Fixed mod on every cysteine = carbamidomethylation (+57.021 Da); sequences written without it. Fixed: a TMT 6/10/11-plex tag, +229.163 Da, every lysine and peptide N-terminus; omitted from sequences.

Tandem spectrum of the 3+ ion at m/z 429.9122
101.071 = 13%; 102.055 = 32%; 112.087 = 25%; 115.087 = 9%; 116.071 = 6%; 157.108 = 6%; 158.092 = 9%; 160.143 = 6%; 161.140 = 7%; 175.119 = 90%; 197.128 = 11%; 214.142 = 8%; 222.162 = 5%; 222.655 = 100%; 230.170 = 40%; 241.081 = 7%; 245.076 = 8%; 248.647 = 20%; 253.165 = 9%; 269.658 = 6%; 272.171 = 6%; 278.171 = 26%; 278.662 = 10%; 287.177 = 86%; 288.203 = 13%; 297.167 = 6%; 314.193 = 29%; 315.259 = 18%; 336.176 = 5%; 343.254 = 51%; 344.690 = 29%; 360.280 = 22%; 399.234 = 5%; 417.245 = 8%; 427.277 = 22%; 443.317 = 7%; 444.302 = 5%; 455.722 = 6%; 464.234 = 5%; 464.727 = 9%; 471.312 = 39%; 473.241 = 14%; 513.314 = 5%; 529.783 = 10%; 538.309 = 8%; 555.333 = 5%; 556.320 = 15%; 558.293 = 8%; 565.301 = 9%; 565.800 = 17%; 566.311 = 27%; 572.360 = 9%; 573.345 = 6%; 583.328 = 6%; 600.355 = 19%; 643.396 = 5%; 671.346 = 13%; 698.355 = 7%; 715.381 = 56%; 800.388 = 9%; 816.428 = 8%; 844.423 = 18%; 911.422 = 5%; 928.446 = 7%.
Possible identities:
#1 LQEDEIRR (prob. 0.99)
PTMs: only the fixed ones; Formula: C51[13C]4H95N16[15N]O18; Monoisotopic mass: 1286.7146 Da; Precursor mass error: +0.2 ppm; Matched intensity: 78%; Protein: UBX domain-containing protein 1 (Ubxn1, Q499N6); Protein's organism: Rattus norvegicus; Observed mass: 1286.715 Da; Order not shown by the fragments: I6-R7
Fragment annotation: y1 at 175.119; y3 at 444.302; y3++ at 222.655; y4 at 573.345; y4++ at 287.177; y5++ at 344.690; y7++ at 473.241; b1 at 343.254; b2 at 471.312; b3 at 600.355; b4 at 715.381; b5 at 844.423; y1-H2O at 157.108; y1-NH3 at 158.092; y2-NH3 at 314.193; y3-NH3 at 427.277; y3-NH3++ at 214.142; y4-H2O at 555.333; y4-NH3 at 556.320; y4-H2O++ at 278.171; y4-NH3++ at 278.662; y5-NH3 at 671.346; y5-NH3++ at 336.176; y6-NH3 at 800.388; y7-NH3 at 928.446; y7-H2O++ at 464.234; y7-NH3++ at 464.727; b3-NH3 at 583.328; b4-NH3 at 698.355; a1 at 315.259; a2 at 443.317; a3 at 572.360; a5 at 816.428; ED internal at 245.076; EIR internal at 399.234; Imm-Q at 101.071; Imm-E at 102.055; Imm-R-NH3 at 112.087; whole tag at 230.170

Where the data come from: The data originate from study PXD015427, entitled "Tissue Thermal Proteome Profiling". The sample comes from Rattus norvegicus. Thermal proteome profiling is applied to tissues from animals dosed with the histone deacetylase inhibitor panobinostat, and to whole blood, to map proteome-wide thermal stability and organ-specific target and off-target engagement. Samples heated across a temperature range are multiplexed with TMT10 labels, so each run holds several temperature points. The digest was prepared with trypsin. Note that the data were acquired on Q Exactive with HCD fragmentation.